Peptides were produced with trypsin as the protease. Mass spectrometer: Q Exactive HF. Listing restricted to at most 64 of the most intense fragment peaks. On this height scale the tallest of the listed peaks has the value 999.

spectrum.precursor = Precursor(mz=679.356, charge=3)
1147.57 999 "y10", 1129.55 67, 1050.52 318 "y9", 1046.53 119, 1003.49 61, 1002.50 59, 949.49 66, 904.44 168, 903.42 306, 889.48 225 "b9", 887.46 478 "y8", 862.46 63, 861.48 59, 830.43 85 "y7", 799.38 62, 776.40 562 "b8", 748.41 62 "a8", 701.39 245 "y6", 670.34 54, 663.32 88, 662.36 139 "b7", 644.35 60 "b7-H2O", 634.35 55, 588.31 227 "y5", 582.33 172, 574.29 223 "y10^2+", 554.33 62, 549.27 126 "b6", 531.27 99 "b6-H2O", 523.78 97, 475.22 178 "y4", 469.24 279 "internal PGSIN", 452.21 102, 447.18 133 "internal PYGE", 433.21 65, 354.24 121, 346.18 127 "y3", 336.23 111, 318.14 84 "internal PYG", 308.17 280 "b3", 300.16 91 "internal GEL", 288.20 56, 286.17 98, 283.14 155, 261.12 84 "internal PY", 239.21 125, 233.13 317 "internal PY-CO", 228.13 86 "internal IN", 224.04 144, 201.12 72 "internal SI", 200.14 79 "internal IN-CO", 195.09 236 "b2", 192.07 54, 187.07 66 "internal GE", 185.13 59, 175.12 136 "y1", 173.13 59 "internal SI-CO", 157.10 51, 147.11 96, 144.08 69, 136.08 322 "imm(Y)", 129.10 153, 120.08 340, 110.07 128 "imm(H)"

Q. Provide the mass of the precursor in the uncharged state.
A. 2035.046 Da; that is (m/z − 1.00728) times 3.

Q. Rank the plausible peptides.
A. GHIPGSINIPYGELLENGR
Estimated probability: 0.99